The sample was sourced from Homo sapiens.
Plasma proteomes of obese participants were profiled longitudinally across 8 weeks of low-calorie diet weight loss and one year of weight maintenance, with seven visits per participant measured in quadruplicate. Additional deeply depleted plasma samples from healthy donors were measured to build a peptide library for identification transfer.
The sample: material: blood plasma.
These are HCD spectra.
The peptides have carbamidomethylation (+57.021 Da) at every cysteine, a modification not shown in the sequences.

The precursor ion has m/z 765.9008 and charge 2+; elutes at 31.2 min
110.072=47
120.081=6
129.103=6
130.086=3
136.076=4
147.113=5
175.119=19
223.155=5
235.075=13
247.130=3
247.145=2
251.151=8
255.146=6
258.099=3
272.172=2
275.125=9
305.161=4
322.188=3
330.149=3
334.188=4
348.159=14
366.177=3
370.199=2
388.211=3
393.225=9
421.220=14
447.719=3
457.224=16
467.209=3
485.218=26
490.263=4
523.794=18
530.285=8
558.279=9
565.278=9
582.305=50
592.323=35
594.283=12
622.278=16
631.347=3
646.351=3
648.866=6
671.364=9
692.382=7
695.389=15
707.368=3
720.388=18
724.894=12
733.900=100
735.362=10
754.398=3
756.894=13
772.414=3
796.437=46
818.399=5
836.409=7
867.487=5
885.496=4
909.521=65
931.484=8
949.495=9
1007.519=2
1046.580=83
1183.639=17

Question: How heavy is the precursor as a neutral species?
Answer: 1529.787 Da, which is the difference m/z − 1.00728 multiplied by 2.

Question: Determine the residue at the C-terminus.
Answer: R = arginine.

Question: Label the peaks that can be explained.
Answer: 733.900 is p-CH4SO++; 1046.580 is y8; 909.521 is y7; 582.305 is y4; 110.072 is Imm-H; 796.437 is y6; 592.323 is y9++; 485.218 is b4; 175.119 is y1; 523.794 is y8++; 1183.639 is y9; 457.224 is a4; 622.278 is b5; 695.389 is y5; 348.159 is b3; 421.220 is b4-CH4SO; 756.894 is p-H2O++; 235.075 is b2; 594.283 is a5; 735.362 is b6; 565.278 is y4-NH3; 949.495 is b8; 275.125 is int HH; 558.279 is b5-CH4SO; 671.364 is b6-CH4SO; 251.151 is int LH; 931.484 is b8-H2O; 692.382 is y11++; 836.409 is b7; 120.081 is Imm-F; 648.866 is y10++; 223.155 is int LH-CO; 818.399 is b7-H2O; 305.161 is y2-NH3; 885.496 is b8-CH4SO; 136.076 is Imm-Y; 388.211 is int LHH; 707.368 is a6; 247.130 is int HH-CO; 330.149 is b3-H2O; 322.188 is y2; 772.414 is b7-CH4SO; 467.209 is b4-H2O

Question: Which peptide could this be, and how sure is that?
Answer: {"M[Oxidation]SLHHLTIPYFR": "near certain, 99%"}

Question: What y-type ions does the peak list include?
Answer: y1, y2, y4, y5, y6, y7, y8, y9, y10 and y11.